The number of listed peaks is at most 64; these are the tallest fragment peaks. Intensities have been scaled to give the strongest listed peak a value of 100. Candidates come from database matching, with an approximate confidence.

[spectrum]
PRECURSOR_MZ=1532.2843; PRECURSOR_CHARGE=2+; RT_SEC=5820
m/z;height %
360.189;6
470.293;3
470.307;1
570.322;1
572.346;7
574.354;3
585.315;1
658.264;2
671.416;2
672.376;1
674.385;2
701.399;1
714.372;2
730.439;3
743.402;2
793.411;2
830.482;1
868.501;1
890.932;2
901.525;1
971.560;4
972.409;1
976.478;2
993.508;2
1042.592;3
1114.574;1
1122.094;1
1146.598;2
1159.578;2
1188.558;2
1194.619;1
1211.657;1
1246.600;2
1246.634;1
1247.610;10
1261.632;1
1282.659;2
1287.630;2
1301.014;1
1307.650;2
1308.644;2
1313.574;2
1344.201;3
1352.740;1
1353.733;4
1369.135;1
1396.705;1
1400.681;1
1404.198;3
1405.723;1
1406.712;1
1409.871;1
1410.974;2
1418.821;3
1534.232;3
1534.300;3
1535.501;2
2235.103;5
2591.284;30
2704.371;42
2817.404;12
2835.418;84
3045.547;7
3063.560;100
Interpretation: VFIIELTVPWEDSVDEAYERKIAMPI
Confidence: 25%
Runners-up: VM[+15.9949]LMHTQFPLQQTYSRNLTEIEVLR (5%)
Different peptides fit this precursor.
Precursor neutral mass: 3062.554 Da
Fragment ions under the best match:
360.189 y3
2591.284 y22
2817.404 y24
2704.371 b23
2835.418 b24
1287.630 y22-NH3²⁺
1400.681 y24-NH3²⁺
1308.644 b22-NH3²⁺
1344.201 b23-NH3²⁺
3063.560 p

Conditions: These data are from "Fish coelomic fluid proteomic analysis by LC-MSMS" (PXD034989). Proteolytic enzyme: trypsin. Data acquired on timsTOF Pro.